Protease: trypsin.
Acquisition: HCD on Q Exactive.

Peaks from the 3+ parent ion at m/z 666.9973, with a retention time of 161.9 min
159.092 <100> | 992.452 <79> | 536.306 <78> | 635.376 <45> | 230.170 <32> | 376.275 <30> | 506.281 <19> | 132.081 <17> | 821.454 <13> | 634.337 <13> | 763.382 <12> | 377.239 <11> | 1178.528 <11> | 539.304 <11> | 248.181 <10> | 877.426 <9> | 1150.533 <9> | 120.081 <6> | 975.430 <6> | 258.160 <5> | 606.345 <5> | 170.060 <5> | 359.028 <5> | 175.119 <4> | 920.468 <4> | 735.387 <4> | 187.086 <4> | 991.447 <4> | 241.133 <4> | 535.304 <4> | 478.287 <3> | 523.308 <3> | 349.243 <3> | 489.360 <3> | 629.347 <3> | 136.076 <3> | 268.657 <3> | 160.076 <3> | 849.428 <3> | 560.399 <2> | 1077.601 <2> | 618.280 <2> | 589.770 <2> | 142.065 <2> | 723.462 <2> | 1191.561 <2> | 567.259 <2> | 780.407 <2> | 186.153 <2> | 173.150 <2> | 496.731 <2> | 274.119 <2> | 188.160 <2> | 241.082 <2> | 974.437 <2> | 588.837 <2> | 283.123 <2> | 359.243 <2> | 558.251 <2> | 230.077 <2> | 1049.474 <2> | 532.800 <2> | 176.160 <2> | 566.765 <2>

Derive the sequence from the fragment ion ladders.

The 3+ precursor at m/z 666.9973 corresponds to a neutral mass of 1997.970 Da.

y series, reading in from the C-terminus, initial value water plus a proton (19.018):
y1 376.275: +357.257 = K(+229.16)
y2 536.306: +160.031 = C(+57.02)
y3 635.376: +99.070 = V
y4 821.454: +186.078 = W
MH+ exceeds the last y ion by 1177.52, corresponding to an unread stretch

b series, reading in from the N-terminus, initial value a proton (1.007):
b1 377.239: +376.232 = F with the terminal +229.16
b2 506.281: +129.042 = E
b3 634.337: +128.056 = Q
b4 763.382: +129.045 = E
b5 877.426: +114.044 = N
b6 992.452: +115.026 = D
b7 1178.528: +186.076 = W

Spectrum assigned to [+229.1629]-FEQENDWWVC[+57.0215]K[+229.1629] (calc. 1997.971 Da).

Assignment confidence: very high, 99%
Labelled peaks: immonium F at 120.08, immonium W at 159.09, int ND at 230.08, tag ion at 230.17, y(2) 2+ at 268.66, a(1) at 349.24, y(1) at 376.28, b(1) at 377.24, a(2) at 478.29, b(2) at 506.28, y(2) at 536.31, a(3) at 606.35, b(3) at 634.34, y(3) at 635.38, a(4) at 735.39, b(4) at 763.38, y(4) at 821.45, a(5) at 849.43, b(5) at 877.43, b(6)-H2O at 974.44, b(6)-NH3 at 975.43, b(6) at 992.45, a(7) at 1150.53, b(7) at 1178.53